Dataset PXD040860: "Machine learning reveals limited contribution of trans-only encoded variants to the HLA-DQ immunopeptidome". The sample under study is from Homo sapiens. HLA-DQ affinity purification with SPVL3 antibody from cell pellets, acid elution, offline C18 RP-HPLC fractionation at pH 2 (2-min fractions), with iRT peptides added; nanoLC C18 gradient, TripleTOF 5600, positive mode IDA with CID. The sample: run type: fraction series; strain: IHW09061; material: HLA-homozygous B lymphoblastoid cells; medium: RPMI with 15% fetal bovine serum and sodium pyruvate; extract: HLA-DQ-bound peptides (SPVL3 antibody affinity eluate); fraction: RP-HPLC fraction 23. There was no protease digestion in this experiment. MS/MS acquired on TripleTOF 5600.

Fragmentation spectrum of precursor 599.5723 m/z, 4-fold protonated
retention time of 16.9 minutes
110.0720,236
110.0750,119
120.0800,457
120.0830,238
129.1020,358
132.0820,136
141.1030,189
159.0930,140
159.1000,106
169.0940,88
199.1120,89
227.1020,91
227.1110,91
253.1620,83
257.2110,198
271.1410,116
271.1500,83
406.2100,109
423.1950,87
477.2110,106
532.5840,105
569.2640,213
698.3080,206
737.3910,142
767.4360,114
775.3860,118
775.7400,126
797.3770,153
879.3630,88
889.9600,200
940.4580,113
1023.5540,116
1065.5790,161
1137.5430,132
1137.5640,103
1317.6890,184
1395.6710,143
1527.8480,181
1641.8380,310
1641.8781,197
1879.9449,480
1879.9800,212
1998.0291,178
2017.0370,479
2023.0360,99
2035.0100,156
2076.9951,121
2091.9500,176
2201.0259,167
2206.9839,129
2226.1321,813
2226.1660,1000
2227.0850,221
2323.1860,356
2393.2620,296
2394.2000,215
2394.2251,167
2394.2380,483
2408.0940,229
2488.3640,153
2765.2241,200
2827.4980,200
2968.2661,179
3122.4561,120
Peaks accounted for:
406.2100  y4+
569.2640  y5+ +Y
698.3080  y6+ +E
797.3770  y7+ +V
1641.8781  y14+
889.9600  y15++ +H
1879.9800  y16+ +T
2017.0370  y17+ +H
1065.5790  y18++ +I
169.0940  b2+ +AP
271.1410  b8+++
141.1030  a2+
110.0720  imm H
Peptide: APPIHTHGLIREYIVEYSRSG (99%)
Modified residues: none
Elemental formula: C108H167N31O31
Theoretical neutral mass: 2394.2444 Da
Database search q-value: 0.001
Protein match: Sortilin-related receptor (SORL1, Q92673)